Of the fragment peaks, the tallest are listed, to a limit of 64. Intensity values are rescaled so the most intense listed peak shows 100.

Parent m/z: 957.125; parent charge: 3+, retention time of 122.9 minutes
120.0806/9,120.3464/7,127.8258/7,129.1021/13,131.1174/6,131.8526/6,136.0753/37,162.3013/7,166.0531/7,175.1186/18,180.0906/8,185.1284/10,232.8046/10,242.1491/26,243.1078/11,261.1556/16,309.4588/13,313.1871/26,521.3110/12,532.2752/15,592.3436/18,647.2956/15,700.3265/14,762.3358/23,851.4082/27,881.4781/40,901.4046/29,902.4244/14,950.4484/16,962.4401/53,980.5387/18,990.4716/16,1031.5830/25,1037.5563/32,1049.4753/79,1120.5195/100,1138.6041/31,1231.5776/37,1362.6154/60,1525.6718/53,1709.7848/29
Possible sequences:
  IQAMGTDTTLQALYNQASSIDDELDR, probability 99%
Mods: none; Chemical formula: C119H193N33O47S; Calculated mass: 2868.3447 Da; Intensity explained: 62%; Cleavages seen: 13 of 25; Taxon: Staphylococcus aureus; Observed mass: 2868.353 Da
Identified fragments: y1 175.12; y4 532.28; y5 647.30; y6 762.34; y8 962.44; y9 1049.48; y10 1120.52; y12 1362.62; y13 1525.67; y15 1709.78; b2 242.15; b3 313.19; b12 1231.58; b9-H2O 901.40; int. AL 185.13; int. NQ 243.11; immonium Y 136.08
Probably co-isolated: FPSNLEYVDSYTDSLTGVTTSAFLNK [z=3] - y2 261.16; y4 521.31; y5 592.34; y9 980.54; y10 1037.56; y11 1138.60

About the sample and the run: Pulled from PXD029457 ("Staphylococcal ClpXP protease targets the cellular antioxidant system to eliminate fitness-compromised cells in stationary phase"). Material from Staphylococcus aureus was analysed. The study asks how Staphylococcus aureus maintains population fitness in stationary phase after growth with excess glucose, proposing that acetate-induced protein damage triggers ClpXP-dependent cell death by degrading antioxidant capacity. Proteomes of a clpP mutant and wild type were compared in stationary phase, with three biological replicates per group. The digestion used trypsin. Tandem mass spectra were obtained on Orbitrap Fusion Lumos.